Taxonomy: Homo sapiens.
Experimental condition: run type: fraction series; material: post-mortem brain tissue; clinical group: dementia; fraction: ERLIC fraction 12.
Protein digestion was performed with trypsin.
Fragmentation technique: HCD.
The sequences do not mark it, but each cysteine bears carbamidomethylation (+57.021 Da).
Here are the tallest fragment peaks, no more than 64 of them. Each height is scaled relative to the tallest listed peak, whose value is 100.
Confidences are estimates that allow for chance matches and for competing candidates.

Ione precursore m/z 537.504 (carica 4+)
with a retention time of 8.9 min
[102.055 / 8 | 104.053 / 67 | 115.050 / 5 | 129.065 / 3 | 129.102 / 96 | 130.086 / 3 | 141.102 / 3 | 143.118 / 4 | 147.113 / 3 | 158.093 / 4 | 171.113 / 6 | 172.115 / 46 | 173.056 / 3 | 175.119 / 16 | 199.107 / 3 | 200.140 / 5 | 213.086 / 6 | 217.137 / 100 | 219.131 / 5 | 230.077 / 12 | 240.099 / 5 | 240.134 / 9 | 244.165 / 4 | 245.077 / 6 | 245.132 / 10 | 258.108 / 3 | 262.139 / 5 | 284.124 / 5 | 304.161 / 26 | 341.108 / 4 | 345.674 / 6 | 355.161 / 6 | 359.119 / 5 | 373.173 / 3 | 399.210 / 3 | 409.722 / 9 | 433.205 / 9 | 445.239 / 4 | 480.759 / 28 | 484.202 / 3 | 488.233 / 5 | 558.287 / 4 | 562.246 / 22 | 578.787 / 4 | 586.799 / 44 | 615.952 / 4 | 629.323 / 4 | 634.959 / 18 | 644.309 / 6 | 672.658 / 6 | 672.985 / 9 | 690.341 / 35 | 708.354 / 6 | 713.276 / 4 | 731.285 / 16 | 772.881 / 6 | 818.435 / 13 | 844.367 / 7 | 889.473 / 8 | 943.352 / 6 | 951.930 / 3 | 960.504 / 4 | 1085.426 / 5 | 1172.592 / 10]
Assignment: MLGGDEEKDPDAAKKEEER, very strong
Calculated mass: 2145.9848 Da; Share of listed intensity explained: 68%; Bond coverage: 15 of 18; Measured neutral mass: 2145.987 Da
Interpreted peaks: y1 at 175.119, y2 at 304.161, y3 at 433.205, y4 at 562.246, y5 at 690.341, y5++ at 345.674, y6 at 818.435, y6++ at 409.722, y7 at 889.473, y7++ at 445.239, y8 at 960.504, y8++ at 480.759, y10 at 1172.592, y10++ at 586.799, y11++ at 644.309, y12++ at 708.354, y13++ at 772.881, y16+++ at 615.952, y17++ at 951.930, y17+++ at 634.959, y18+++ at 672.658, b2 at 245.132, y1-NH3 at 158.093, a2 at 217.137, GG internal at 115.050, LG-CO internal at 143.118, LG internal at 171.113, GD internal at 173.056, AK internal at 200.140, DP internal at 213.086, GGD internal at 230.077, DE internal at 245.077, DAA internal at 258.108, PDA internal at 284.124, PDAA internal at 355.161, GGDE internal at 359.119, EKD internal at 373.173, imm(E) at 102.055, imm(M) at 104.053